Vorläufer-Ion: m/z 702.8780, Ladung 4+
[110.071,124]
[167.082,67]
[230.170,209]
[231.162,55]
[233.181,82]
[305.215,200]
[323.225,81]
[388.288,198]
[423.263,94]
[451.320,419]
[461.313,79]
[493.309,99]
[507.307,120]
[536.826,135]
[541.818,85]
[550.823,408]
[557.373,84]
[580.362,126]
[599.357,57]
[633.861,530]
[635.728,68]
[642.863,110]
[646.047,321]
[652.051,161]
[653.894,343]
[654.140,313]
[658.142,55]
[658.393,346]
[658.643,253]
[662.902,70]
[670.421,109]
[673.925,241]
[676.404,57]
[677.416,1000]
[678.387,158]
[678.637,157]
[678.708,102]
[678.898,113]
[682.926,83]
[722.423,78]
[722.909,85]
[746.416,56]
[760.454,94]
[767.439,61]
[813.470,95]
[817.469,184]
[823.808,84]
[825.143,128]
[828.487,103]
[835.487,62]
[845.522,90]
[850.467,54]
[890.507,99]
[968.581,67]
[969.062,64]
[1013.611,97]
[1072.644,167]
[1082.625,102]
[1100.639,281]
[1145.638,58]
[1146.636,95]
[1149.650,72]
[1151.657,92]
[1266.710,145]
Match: (+304.21)-RLPSSPASPS(+79.97)PK(+304.21)GT(+79.97)PEK(+304.21), 99%
Modifications: a TMTpro tag on the N-terminus, phosphorylation on S10, a TMTpro tag on K12, phosphorylation on T14 and a TMTpro tag on K17
Intensity explained: 52%
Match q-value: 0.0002
From protein: Band 4.1-like protein 1 (EPB41L1, Q9H4G0)
Position in protein: 537-553
Organism: Homo sapiens
Order taken from the database: L2-S5, P6-A7, P9-S10, P11-T14
Fragment matches: b1++ at 231.162, tag ion at 305.215, b5++ at 423.263, y1 at 451.320, b1 at 461.313, b7++ at 507.307, b8-H2O++ at 541.818, b8++ at 550.823, b2-NH3 at 557.373, y2 at 580.362, b10-H3PO4++ at 633.861, y7-H3PO4++ at 673.925, y3 at 677.416, p-H3PO4++++ at 678.387, p-H3PO4++++ isotope at 678.637, y7++ at 722.909, y4-H3PO4 at 760.454, y5-H3PO4 at 817.469, b5-NH3 at 828.487, b5 at 845.522, b7 at 1013.611, a8 at 1072.644, b8-H2O at 1082.625, b8 at 1100.639, b10-H3PO4 at 1266.710

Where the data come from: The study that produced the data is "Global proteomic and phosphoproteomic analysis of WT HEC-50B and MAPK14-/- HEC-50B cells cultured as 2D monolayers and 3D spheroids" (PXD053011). The sample was obtained from Homo sapiens. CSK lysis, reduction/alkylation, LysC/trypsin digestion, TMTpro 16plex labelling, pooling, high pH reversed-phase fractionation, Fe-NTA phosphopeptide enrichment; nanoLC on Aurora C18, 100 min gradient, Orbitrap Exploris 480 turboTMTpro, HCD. Recorded for this sample: strain: HEC-50B; material: cells; time: 12 days culture; extract: phosphopeptides (Fe-NTA enrichment); mixed conditions: wild type and MAPK14 knockout, 2D monolayer and 3D spheroid; fraction: 3. Digestion protease: trypsin. Instrument: Orbitrap Exploris 480 (fragmentation by HCD).